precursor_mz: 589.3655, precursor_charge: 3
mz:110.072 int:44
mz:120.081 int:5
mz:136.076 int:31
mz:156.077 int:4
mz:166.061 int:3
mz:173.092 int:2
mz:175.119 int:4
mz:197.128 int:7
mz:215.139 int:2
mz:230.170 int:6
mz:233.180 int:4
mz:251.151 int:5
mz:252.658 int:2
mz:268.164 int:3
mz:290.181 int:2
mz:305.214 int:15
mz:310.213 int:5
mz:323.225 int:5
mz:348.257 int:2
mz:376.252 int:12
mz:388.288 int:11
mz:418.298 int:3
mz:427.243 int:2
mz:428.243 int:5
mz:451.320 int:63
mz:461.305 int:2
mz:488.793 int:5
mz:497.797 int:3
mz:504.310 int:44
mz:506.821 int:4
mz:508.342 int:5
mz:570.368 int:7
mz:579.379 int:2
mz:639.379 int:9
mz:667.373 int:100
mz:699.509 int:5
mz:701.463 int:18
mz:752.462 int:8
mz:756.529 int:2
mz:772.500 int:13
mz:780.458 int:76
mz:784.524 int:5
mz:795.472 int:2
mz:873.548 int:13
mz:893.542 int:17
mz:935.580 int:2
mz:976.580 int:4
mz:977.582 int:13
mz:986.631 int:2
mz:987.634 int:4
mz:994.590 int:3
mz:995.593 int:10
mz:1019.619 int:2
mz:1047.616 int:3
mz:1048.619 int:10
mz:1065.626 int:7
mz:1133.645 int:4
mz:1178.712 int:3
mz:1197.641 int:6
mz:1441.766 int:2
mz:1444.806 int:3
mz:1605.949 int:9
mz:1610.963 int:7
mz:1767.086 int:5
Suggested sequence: (tmtpro)-AQYLLTAIHK(tmtpro) [0.99]
Modified residues: a TMTpro tag on the N-terminus and a TMTpro tag on K10 | Elemental formula: C70[13C]14H138N16[15N]4O20 | Precursor mass error: -0.0 ppm | Share of listed intensity explained: 74% | Bond coverage: 9 of 9 | Source protein: Secreted frizzled-related protein 1 (SFRP1, A0A9F3W1U5) | Protein positions: 279-288 | Observed mass: 1765.075 Da
Explained peaks: y1 451.320, y3 701.463, y4 772.500, y5 873.548, y6 986.631, b1 376.252, b2 504.310, b3 667.373, b4 780.458, b5 893.542, b6 994.590, b7 1065.626, b8 1178.712, y2-H2O 570.368, b6-H2O 976.580, b7-H2O 1047.616, a1 348.257, a3 639.379, a4 752.462, int TA 173.092, int LT-H2O 197.128, int LT 215.139, int IH 251.151, imm(H) 110.072, imm(Y) 136.076, tag ion 305.214

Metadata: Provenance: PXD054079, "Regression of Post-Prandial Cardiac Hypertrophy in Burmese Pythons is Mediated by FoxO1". Species: Python bivittatus. Sample details: material: heart ventricle tissue; mixed: pooled feeding timepoints (TMT multiplex). The digestion used trypsin. Run on Q Exactive HF-X. Where isotope peaks gave a fragment's charge, it was converted to its singly charged m/z.